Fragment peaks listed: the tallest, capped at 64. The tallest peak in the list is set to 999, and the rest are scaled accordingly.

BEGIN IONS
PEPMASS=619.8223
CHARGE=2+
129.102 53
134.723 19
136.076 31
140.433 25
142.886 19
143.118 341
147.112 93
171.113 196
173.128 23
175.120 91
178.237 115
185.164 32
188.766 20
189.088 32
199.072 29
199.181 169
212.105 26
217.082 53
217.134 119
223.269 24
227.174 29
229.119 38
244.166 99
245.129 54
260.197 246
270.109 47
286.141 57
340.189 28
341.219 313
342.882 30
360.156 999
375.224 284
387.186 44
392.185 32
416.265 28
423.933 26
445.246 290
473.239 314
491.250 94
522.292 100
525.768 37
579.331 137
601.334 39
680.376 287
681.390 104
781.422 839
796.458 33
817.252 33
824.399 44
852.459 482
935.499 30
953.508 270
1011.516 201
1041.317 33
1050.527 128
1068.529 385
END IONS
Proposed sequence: GLDTATTYQIR (0.99)
Monoisotopic mass: 1237.6303 Da; Cleavages seen: 8 of 10; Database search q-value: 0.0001; Precursor neutral mass: 1237.630 Da; Stretches of unproven order: G1-L2, Q9-I10
Peak annotations: 136.08 imm Y, 143.12 a2, 171.11 b2, 175.12 y1, 189.09 internal-DT-CO, 199.07 internal-DT-H2O, 217.08 internal-DT, 229.12 internal-LD, 286.14 b3, 387.19 b4, 416.27 y3, 525.77 y9-H2O^2, 579.33 y4, 680.38 y5, 781.42 y6, 852.46 y7, 935.50 y8-H2O, 953.51 y8, 1050.53 y9-H2O, 1068.53 y9

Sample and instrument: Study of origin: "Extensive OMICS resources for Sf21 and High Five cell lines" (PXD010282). The study covers Spodoptera frugiperda and Trichoplusia ni. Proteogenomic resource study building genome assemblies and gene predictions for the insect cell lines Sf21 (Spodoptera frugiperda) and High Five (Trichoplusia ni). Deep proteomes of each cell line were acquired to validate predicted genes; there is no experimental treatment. Cleavage enzyme: trypsin. Processing: isotope clusters collapsed and converted to charge 1; other peaks left as measured.